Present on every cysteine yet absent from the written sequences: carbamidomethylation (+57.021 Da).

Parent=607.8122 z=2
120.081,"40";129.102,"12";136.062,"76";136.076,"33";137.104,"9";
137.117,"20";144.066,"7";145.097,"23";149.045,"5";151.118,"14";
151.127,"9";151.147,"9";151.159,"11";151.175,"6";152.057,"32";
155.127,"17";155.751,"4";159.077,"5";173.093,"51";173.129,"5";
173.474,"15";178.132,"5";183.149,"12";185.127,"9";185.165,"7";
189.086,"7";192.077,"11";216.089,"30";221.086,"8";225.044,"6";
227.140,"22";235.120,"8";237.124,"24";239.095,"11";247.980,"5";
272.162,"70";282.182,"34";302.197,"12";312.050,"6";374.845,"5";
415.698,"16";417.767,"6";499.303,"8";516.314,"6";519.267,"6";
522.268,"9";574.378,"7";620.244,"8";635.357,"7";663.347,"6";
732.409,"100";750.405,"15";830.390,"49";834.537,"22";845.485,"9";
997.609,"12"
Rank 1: TAVIPINGS[Phospho]PR[Label:13C(6)15N(4)] (prob. 99%)
PTMs: phosphorylation on S9 and a heavy SILAC label on R11 | Formula: C43[13C]6H86N11[15N]4O18P | Calculated monoisotopic mass: 1213.6096 Da | Precursor mass error: +0.2 ppm | Taxon: Homo sapiens | Stretches of unproven order: T1-A2, P5-I6, N7-S9
What each peak is: 145.10 -> a2, 173.09 -> b2, 185.13 -> y1, 272.16 -> b3, 282.18 -> y2, 415.70 -> y7++, 522.27 -> y5-H3PO4, 620.24 -> y5, 635.36 -> y6-H3PO4, 732.41 -> y7-H3PO4, 830.39 -> y7, 845.49 -> y8-H3PO4

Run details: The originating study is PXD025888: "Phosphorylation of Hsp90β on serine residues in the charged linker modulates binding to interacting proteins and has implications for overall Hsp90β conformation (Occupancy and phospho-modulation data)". Sampled organism(s): Homo sapiens. The peptides were measured on Orbitrap Fusion.